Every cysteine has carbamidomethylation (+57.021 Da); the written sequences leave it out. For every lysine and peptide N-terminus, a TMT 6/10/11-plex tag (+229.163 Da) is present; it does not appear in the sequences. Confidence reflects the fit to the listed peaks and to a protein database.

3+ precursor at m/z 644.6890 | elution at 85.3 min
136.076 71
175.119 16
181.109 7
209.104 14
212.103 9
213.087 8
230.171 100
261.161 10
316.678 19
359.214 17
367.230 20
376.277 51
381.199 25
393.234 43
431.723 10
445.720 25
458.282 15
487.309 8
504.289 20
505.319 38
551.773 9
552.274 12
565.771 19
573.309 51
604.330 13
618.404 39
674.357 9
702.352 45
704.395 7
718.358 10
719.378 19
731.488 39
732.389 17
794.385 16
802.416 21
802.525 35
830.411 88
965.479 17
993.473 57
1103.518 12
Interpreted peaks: 136.076 -> imm(Y), 181.109 -> HA-CO internal, 209.104 -> HA internal, 230.171 -> tag ion, 359.214 -> b1, 376.277 -> y1, 458.282 -> b2, 487.309 -> y2-H2O, 505.319 -> y2, 565.771 -> b7 2+, 573.309 -> b3, 618.404 -> y3, 674.357 -> a4, 702.352 -> b4, 731.488 -> y4, 802.416 -> a5, 802.525 -> y5, 830.411 -> b5, 965.479 -> a6, 993.473 -> b6
Putative peptide: EVDEQYHALLEK
P(correct): 0.99
PTMs: only the fixed ones
Formula: C81[13C]8H140N18[15N]2O27
Calculated mass: 1931.0406 Da
Protein's organism: Mus musculus
Precursor neutral mass: 1931.045 Da

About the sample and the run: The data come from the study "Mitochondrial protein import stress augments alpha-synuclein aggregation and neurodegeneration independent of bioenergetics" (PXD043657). Sample source (organism): Mus musculus. Sample details: material: spinal cord, Triton X-100 insoluble fraction; extract: 0.5% Triton X-100 insoluble fraction. Proteins were proteolysed with trypsin. The data come from Orbitrap Fusion Lumos.